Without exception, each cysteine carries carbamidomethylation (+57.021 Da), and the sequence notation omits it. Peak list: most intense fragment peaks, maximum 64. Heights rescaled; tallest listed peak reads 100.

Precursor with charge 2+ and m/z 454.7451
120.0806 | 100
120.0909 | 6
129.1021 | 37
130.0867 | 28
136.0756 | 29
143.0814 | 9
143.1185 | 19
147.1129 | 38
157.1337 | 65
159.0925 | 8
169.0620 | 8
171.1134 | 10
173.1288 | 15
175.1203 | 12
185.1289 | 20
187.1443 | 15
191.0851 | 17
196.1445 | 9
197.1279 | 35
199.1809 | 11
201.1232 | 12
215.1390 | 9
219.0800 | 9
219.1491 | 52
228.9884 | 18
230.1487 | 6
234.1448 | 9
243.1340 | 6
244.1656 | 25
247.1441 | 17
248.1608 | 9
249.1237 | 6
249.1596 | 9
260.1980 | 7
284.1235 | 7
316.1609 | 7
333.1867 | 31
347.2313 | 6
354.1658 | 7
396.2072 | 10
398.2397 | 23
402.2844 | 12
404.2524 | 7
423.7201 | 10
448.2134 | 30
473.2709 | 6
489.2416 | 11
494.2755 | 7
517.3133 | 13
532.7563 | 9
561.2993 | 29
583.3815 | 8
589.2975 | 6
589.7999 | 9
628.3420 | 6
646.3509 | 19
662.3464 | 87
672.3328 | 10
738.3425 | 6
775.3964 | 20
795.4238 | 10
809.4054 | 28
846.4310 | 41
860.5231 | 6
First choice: VFTIDTGR - 0.99
Elemental formula: C40H65N11O13 | Calculated monoisotopic mass: 907.4763 Da | Precursor mass error: -0.8 ppm | Explained intensity: 35% | Bonds covered: 6 of 7 | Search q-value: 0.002 | Precursor neutral mass: 907.476 Da | Order not fixed by the main ion series: T6-G7
Ions assigned: 120.0806 (imm. F), 662.3464 (y6), 219.1491 (a2), 333.1867 (y3), 448.2134 (y4), 561.2993 (y5), 809.4054 (y7), 247.1441 (b2), 175.1203 (y1), 396.2072 (y7-H2O++), 316.1609 (y3-NH3)
Another precursor seems to contribute: ALLSMAEEDRVK/3 at m/z 454.57, with 147.1129 (y1), 185.1289 (b2), 402.2844 (y3), 646.3509 (y5), 775.3964 (y6), 846.4310 (y7)

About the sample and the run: The protease here was trypsin. Spectra were recorded on Orbitrap Exploris 480 using HCD fragmentation.